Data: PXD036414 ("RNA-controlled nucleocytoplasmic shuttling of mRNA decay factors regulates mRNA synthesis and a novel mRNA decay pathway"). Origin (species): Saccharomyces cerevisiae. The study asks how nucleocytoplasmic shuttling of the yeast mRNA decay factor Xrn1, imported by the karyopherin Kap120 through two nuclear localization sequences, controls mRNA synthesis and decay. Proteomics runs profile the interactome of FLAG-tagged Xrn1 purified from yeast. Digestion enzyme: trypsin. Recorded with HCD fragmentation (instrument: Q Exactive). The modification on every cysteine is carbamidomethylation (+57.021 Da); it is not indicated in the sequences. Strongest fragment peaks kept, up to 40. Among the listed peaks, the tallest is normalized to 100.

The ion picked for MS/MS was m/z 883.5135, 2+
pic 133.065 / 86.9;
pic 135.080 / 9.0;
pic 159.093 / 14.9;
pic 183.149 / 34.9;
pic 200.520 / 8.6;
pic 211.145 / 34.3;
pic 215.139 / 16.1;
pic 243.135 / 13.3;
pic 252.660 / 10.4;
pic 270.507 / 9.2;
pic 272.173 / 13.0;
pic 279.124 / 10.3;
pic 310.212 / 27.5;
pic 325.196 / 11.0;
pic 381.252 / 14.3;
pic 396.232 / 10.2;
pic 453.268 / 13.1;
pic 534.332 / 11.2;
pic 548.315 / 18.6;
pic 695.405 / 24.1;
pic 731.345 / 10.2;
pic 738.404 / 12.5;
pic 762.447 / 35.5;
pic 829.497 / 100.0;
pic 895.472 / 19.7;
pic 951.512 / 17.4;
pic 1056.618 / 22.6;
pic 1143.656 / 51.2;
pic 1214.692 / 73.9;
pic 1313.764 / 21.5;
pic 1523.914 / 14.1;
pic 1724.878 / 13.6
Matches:
  EIPLVASNIPAIYLPR: near certain
Calculated monoisotopic mass: 1765.0138 Da | Mass error: -0.8 ppm | Share of listed intensity explained: 66% | Backbone bonds with an ion: 8 of 15 | Taxon: Saccharomyces cerevisiae | Observed mass: 1765.012 Da | Residues whose order the peaks leave open: E1-I2, P3-L4, N8-I9, P10-I12, Y13-L14, P15-R16
Marked peaks: 829.497 -> y7, 1214.692 -> y11, 1143.656 -> y10, 762.447 -> y14^2, 183.149 -> IP-CO internal, 211.145 -> IP internal, 310.212 -> PLV internal, 1056.618 -> y9, 1313.764 -> y12, 548.315 -> y4, 215.139 -> a2, 381.252 -> PLVA internal, 1523.914 -> y14, 243.135 -> b2, 453.268 -> b4, 272.173 -> y2, 534.332 -> b5-H2O